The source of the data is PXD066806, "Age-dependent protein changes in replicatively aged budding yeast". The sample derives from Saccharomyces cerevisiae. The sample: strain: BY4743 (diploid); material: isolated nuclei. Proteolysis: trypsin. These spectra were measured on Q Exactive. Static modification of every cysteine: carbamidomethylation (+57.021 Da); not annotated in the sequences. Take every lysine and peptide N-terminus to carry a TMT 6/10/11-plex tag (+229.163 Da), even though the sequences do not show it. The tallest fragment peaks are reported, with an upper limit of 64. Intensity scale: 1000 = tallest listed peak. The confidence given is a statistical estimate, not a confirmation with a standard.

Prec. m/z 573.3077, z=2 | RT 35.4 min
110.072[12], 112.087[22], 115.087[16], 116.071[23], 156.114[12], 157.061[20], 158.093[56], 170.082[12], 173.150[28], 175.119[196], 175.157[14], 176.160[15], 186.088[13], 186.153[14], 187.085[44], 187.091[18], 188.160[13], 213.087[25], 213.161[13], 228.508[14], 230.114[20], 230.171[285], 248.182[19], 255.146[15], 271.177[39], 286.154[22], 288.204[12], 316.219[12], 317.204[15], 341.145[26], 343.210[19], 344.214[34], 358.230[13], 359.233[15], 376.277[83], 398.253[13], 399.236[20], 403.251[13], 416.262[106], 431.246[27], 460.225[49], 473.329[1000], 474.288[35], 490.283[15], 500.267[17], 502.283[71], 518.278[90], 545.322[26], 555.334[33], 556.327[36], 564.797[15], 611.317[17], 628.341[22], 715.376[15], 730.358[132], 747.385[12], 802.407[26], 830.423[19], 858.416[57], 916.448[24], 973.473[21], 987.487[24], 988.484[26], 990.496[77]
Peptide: NSSPDQIR
How sure: almost certain
Other possibilities: -
Chemical formula: C44[13C]4H81N14[15N]O17; Residues the ladder does not order: P4-D5
Peak identities:
ion	m/z
R-NH3 immonium	112.09
y1-NH3	158.09
y1	175.12
tag ion	230.17
y2-NH3	271.18
y2	288.20
a1	316.22
internal-PDQ	341.15
b1	344.21
y3-H2O	398.25
y3-NH3	399.24
a2	403.25
y3	416.26
b2	431.25
a3	490.28
b3-H2O	500.27
b3	518.28
prec-NH3++	564.80
y5-NH3	611.32
y5	628.34
y6	715.38
b5	730.36
y7	802.41
a6	830.42
b6	858.42